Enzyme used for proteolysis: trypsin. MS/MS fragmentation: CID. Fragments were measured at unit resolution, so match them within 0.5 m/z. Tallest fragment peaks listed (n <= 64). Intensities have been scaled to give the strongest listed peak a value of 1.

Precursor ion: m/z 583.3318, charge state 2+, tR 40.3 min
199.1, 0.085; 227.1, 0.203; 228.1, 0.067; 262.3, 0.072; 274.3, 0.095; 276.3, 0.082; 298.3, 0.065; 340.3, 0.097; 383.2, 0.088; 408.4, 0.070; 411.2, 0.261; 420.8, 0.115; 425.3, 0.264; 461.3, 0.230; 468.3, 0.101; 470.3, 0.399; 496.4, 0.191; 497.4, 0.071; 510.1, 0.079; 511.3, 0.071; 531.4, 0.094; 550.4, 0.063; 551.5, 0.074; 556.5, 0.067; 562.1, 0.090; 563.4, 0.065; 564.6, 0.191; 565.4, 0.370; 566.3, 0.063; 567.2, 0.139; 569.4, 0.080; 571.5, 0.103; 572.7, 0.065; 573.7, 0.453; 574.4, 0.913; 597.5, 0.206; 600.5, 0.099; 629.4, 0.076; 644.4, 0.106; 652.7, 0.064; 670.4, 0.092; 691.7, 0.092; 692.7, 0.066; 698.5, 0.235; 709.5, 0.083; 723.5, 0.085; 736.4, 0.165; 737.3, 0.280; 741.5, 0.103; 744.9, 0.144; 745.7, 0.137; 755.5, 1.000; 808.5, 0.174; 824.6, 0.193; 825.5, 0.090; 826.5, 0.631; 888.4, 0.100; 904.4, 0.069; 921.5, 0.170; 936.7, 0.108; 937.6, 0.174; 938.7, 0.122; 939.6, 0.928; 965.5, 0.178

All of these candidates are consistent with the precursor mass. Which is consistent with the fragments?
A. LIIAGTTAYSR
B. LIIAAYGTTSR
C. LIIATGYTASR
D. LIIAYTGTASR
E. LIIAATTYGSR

The answer is LIIAGTTAYSR, option A. Matched b and y ions: 17 for A, 9 for B, 11 for C, 10 for D and 9 for E.

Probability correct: 99%
Fragment ions:
262.3: y2
425.3: y3
496.4: y4
597.5: y5
698.5: y6
755.5: y7
826.5: y8
939.6: y9
470.3: y9²⁺
340.3: b3
468.3: b5
569.4: b6
670.4: b7
741.5: b8
408.4: y3-NH3
808.5: y8-H2O
921.5: y9-H2O
551.5: b6-H2O
723.5: b8-H2O
574.4: precursor-H2O²⁺
497.4: y4 M+1